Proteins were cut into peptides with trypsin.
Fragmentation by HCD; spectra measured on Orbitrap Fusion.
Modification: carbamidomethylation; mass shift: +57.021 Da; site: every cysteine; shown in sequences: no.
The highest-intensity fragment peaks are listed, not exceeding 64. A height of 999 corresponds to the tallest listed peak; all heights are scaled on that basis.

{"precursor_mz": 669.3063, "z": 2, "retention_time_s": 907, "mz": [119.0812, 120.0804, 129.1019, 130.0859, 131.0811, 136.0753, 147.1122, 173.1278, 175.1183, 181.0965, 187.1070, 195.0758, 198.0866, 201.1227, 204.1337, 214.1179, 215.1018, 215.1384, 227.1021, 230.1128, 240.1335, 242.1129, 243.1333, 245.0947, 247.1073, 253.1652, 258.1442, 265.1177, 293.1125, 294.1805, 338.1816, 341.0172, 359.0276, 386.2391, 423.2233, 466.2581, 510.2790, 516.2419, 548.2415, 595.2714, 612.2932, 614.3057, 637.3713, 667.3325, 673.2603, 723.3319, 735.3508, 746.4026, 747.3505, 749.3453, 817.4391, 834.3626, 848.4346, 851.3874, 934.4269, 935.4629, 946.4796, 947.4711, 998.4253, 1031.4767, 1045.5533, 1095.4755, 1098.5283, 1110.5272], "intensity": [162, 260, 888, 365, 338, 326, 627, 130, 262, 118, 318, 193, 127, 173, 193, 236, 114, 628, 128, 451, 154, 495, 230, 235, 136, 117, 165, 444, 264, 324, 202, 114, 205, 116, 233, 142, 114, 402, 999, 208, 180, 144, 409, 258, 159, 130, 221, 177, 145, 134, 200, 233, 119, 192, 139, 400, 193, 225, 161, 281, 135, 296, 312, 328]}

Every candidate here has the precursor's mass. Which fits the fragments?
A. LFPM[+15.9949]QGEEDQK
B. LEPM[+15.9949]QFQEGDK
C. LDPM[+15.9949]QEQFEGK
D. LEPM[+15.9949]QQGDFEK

LEPM[+15.9949]QQGDFEK, candidate D. Match counts for b and y ions: 1 for A, 7 for B, 2 for C and 9 for D.

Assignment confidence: confident, 99%
Fragment ions: 548.2415 [y9^2], 129.1019 [y1-H2O], 215.1384 [a2], 147.1122 [y1], 516.2419 [y9-CH4SO^2], 130.0859 [y1-NH3], 1095.4755 [y9], 1031.4767 [y9-CH4SO], 120.0804 [F immonium], 834.3626 [y7-NH3], 423.2233 [y3], 243.1333 [b2], 595.2714 [y5], 851.3874 [y7], 258.1442 [y2-H2O], 998.4253 [y8], 673.2603 [int PM[+15.9949]QQGD], 934.4269 [y8-CH4SO], 723.3319 [y6]